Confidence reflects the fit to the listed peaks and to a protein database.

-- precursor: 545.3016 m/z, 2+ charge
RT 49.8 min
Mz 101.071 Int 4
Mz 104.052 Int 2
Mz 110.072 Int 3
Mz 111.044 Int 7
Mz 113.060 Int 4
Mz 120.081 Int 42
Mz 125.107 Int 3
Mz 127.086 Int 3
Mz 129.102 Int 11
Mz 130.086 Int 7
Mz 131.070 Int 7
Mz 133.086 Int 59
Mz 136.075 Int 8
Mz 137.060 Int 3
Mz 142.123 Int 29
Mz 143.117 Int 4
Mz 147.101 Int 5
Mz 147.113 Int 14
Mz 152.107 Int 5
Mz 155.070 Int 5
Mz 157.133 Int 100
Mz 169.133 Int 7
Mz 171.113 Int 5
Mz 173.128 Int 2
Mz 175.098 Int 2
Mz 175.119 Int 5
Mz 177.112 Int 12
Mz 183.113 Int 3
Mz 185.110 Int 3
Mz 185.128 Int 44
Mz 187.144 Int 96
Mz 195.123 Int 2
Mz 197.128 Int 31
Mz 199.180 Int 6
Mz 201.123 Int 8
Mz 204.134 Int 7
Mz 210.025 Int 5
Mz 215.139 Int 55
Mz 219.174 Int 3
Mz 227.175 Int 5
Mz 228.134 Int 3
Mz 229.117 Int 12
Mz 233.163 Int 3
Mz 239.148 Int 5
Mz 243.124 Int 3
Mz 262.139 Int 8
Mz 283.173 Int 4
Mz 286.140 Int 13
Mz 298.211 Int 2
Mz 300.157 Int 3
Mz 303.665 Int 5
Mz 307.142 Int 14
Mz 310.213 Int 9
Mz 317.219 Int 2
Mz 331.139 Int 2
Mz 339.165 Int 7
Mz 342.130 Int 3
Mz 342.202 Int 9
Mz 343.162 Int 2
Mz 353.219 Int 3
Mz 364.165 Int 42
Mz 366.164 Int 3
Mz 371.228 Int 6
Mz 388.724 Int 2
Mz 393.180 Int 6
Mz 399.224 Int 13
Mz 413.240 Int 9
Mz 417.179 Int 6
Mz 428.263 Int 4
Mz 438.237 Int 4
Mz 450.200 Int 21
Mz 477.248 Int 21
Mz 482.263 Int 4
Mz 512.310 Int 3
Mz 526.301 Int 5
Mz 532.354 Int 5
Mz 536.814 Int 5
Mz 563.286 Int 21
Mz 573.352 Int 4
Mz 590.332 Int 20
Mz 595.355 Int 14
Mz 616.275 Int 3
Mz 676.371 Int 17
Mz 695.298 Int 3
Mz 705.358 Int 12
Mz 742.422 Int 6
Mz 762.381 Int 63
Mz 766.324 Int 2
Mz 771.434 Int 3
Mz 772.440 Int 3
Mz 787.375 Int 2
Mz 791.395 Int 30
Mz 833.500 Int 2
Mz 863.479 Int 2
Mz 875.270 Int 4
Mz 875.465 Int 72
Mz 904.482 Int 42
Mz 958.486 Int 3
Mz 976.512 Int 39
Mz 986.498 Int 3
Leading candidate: ITLGDLLGC[+57.0215]K
Posterior probability: 0.99
Calculated monoisotopic mass: 1088.5900 Da; Error: -1.2 ppm; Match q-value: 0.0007; Residues whose order the peaks leave open: none
Ion assignments: [(129.102, "y1-H2O"), (130.086, "y1-NH3"), (143.117, "int(LG-CO)"), (147.113, "y1"), (171.113, "int(LG)"), (187.144, "a2"), (197.128, "b2-H2O"), (199.180, "int(LL-CO)"), (201.123, "int(DL-CO)"), (215.139, "b2"), (227.175, "int(LL)"), (229.117, "int(DL)"), (286.140, "int(LGD)"), (307.142, "y2"), (310.213, "b3-H2O"), (342.202, "int(DLL)"), (364.165, "y3"), (399.224, "int(LGDL)"), (438.237, "y8^2"), (477.248, "y4"), (482.263, "b5-H2O"), (590.332, "y5"), (705.358, "y6"), (762.381, "y7"), (875.465, "y8"), (976.512, "y9")]

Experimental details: Organism(s): Arabidopsis thaliana. Sample conditions: material: anthers; time: flower stage 12-15; genotype: QQS overexpression (35S:QQS-GFP); extract: anti-GFP immunoprecipitation. The enzyme used for digestion was trypsin. Spectra from LTQ, fragmentation method HCD.